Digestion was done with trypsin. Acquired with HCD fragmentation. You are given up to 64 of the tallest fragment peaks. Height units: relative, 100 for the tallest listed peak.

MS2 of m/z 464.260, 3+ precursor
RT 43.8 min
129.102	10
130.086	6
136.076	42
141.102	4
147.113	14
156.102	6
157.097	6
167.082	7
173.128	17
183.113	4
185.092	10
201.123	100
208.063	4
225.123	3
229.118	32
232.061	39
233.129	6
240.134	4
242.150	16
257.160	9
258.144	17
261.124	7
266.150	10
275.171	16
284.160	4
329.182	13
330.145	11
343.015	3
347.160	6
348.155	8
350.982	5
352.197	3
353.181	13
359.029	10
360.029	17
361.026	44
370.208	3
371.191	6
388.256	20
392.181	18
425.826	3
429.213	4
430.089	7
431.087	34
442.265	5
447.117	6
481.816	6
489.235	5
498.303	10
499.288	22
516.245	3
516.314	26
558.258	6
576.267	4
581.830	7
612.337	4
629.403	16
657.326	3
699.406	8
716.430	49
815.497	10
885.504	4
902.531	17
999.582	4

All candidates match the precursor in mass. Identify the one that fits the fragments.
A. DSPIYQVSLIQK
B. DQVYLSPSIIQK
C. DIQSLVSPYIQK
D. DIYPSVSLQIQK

Candidate D: DIYPSVSLQIQK.

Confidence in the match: high
Assigned peaks: 129.102 y1-H2O | 130.086 y1-NH3 | 136.076 Y immonium | 147.113 y1 | 157.097 PS-CO internal | 167.082 PS-H2O internal | 185.092 PS internal | 201.123 a2 | 229.118 b2 | 233.129 YP-CO internal | 242.150 LQ internal | 257.160 y2-H2O | 258.144 y2-NH3 | 261.124 YP internal | 266.150 PSV-H2O internal | 275.171 y2 | 284.160 PSV internal | 329.182 SLQ internal | 330.145 YPS-H2O internal | 348.155 YPS internal | 370.208 QIQ internal | 371.191 PSVS internal | 388.256 y3 | 392.181 b3 | 442.265 SLQI internal | 489.235 b4 | 498.303 y4-H2O | 499.288 y4-NH3 | 516.314 y4 | 558.258 b5-H2O | 576.267 b5 | 581.830 y10^2 | 612.337 PSVSLQ internal | 629.403 y5 | 657.326 b6-H2O | 699.406 y6-NH3 | 716.430 y6 | 815.497 y7 | 885.504 y8-NH3 | 902.531 y8 | 999.582 y9